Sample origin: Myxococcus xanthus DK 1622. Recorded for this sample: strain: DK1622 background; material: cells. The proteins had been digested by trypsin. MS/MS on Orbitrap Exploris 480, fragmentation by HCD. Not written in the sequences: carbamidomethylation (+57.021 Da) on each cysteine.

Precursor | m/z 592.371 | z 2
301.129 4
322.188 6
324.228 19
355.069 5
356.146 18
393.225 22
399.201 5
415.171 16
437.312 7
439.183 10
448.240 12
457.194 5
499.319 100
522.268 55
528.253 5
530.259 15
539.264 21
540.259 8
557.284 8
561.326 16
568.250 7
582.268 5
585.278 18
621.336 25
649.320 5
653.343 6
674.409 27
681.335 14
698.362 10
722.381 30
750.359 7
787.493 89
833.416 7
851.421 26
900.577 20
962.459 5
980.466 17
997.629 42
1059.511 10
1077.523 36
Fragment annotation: y4 = 448.240 | y5 +L = 561.326 | y6 +L = 674.409 | y7 +L = 787.493 | y8 +I = 900.577 | y9 +P = 997.629 | y9++ = 499.319 | int. PIL = 324.228 | int. PILL = 437.312
Hits:
1. SVPILLLTAEK [confident]
PTMs: none | Theoretical neutral mass: 1182.7224 Da | Matched intensity: 43% | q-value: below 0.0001 | Protein match: Chemotaxis protein CheY (MXAN_6033, Q1CZK5) | Residues: 81-91 | Species: Myxococcus xanthus
Apparently also in the isolation window: AVNNWLPEETVEAFR (3+, m/z 592.29): y2 = 322.188 | y3 = 393.225 | b4 = 399.201 | y4 = 522.268 | b5 = 585.278 | y5 = 621.336 | b6 = 698.362 | y6 = 722.381 | y7 = 851.421 | y8 = 980.466 | y9 = 1077.523